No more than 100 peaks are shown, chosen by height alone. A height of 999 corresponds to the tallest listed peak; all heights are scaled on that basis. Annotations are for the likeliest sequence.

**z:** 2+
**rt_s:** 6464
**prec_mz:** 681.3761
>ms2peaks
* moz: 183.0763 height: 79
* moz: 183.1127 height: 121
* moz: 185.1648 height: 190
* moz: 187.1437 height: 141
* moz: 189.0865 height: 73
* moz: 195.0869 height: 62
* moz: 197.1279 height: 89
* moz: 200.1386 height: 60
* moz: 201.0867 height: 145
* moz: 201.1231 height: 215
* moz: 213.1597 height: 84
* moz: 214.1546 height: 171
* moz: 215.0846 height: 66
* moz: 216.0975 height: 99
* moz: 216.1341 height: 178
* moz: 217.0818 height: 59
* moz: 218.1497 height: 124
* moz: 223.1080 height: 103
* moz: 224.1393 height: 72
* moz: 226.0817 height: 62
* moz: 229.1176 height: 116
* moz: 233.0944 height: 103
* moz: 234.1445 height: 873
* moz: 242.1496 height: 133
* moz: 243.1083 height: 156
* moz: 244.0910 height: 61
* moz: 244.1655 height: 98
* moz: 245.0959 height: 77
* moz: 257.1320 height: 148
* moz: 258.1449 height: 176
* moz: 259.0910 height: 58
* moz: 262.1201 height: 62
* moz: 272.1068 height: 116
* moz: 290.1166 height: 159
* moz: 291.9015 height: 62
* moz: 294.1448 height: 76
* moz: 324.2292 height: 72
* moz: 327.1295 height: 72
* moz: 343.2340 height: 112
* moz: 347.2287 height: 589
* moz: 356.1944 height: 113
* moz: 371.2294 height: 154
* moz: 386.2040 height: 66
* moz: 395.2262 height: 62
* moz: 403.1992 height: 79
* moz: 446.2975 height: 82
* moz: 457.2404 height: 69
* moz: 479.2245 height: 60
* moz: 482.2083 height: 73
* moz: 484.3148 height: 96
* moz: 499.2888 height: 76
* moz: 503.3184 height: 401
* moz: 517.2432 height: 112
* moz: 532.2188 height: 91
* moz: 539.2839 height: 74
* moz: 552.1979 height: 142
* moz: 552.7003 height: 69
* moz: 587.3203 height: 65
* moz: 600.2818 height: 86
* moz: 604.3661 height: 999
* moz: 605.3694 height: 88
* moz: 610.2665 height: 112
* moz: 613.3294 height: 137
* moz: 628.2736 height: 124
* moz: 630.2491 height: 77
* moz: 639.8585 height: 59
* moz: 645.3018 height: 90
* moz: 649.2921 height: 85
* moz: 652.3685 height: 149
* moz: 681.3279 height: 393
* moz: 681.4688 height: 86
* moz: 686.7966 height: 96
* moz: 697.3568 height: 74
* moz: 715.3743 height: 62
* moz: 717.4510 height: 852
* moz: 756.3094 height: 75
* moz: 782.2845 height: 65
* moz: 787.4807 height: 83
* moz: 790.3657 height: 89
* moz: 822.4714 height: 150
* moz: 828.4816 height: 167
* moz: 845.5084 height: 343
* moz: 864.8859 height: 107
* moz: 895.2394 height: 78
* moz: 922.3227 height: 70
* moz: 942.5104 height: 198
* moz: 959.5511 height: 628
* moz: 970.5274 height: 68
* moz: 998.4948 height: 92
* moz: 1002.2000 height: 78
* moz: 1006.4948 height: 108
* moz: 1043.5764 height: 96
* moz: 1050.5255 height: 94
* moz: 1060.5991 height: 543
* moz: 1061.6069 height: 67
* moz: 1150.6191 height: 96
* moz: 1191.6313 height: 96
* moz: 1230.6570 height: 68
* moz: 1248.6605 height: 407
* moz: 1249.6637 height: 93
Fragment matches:
| m/z | ion |
|---|---|
| 234.1445 | y2 +SK |
| 347.2287 | y3 +I |
| 446.2975 | y4 +V |
| 503.3184 | y5 +G |
| 604.3661 | y6 +T |
| 717.4510 | y7 +I |
| 845.5084 | y8 +Q |
| 959.5511 | y9 +N |
| 1060.5991 | y10 +T |
| 1191.6313 | y11 +M |
| 1248.6605 | y12 +G |
| 403.1992 | b4 |
| 517.2432 | b5 +N |
| 645.3018 | b6 +Q |
| 216.1341 | y2-H2O |
| 828.4816 | y8-NH3 |
| 1043.5764 | y10-NH3 |
| 587.3203 | y11-H2O^2 |
| 1230.6570 | y12-H2O |
| 628.2736 | b6-NH3 |
| 998.4948 | b10-NH3 |
| 183.1127 | int. IS-H2O |
| 185.1648 | int. VI-CO |
| 201.1231 | int. IS |
| 213.1597 | int. VI |
| 214.1546 | int. QI-CO |
| 215.0846 | int. MT-H2O |
| 216.0975 | int. TN |
| 233.0944 | int. MT |
| 242.1496 | int. QI |
| 243.1083 | int. NQ |
| 258.1449 | int. TGV |
| 272.1068 | int. GMT-H2O |
| 290.1166 | int. GMT |
| 356.1944 | int. NQI |
| 371.2294 | int. ITGV |
| 457.2404 | int. TNQI |
| 605.3694 | y6 iso1 |
| 1061.6069 | y10 iso1 |
| 1249.6637 | y12 iso1 |
Possible peptides:
#1 IGMTNQITGVISK, 0.99
Backbone bonds with an ion: 11 of 12; Protein match: GTP pyrophosphokinase (relA, Q8KC80); Taxon: Chlorobaculum tepidum; Measured neutral mass: 1360.738 Da; Order not fixed by the main ion series: S12-K13

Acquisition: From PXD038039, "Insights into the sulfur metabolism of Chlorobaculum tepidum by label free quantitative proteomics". The biological material was derived from Chlorobaculum tepidum TLS. Sample conditions: material: whole cell lysate; time: 20 hours post incubation. Digestion enzyme: trypsin. Fragmentation type: HCD.